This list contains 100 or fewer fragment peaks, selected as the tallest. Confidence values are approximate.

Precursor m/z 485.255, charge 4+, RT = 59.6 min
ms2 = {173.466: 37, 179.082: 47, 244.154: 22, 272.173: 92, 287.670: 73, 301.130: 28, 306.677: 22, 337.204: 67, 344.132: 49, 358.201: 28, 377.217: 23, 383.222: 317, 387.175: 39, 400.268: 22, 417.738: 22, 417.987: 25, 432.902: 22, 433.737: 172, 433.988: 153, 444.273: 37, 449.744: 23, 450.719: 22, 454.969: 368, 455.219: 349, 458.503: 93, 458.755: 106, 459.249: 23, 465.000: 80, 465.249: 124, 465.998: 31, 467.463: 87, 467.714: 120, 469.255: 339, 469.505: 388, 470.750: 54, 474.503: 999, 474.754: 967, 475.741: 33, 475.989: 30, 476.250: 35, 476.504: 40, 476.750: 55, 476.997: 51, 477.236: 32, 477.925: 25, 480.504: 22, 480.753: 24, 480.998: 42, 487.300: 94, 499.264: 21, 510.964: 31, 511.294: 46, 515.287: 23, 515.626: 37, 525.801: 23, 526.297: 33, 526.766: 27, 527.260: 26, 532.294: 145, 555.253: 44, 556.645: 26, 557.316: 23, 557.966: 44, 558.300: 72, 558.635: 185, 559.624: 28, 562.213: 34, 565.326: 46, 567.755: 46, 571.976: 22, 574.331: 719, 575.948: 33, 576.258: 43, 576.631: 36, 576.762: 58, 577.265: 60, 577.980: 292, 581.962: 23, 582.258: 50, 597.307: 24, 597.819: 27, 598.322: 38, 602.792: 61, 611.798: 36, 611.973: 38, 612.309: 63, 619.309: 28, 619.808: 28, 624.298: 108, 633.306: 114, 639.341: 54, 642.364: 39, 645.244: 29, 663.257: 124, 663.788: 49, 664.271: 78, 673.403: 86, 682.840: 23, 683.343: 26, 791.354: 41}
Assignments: 272.173 y2 +PR, 400.268 y3 +K, 487.300 y4 +S, 244.154 y4++, 574.331 y5 +S, 287.670 y5++, 673.403 y6 +V, 337.204 y6++, 444.273 y8++ +TI, 525.801 y9++ +Y, 383.222 y10+++ +P, 532.294 y14+++, 577.980 y15+++ +H, 433.737 y15++++, 344.132 b2 +(carb)-YH, 562.213 b4 +M(ox)A, 663.257 b5 +T, 791.354 b6 +K, 576.762 b9++ +PYT, 633.306 b10++ +I, 682.840 b11++ +V, 565.326 y10-H2O++, 645.244 b5-H2O, 387.175 b6-H2O++, 567.755 b9-H2O++, 624.298 b10-H2O++, 179.082 a1, 469.255 precursor-CH4SO++++, 480.753 precursor-H2O++++, 480.998 precursor-NH3++++, 433.988 y15++++ 13C, 469.505 precursor-CH4SO++++ 13C, 577.265 b9++ 13C, 683.343 b11++ 13C
Peptide call: (carb)-YHM(ox)ATKPYTIVSSKPR - moderate

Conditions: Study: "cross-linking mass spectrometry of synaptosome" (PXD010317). Organism: Mus musculus. Experimental condition: run type: fraction series; strain: C57BL/6; material: cerebellum; extract: synaptosome fraction; treatment: DSSO cross-linking; fraction: SCX fraction 19. Protein cleavage by trypsin. The instrument was LTQ Orbitrap Elite, and the fragmentation method was CID.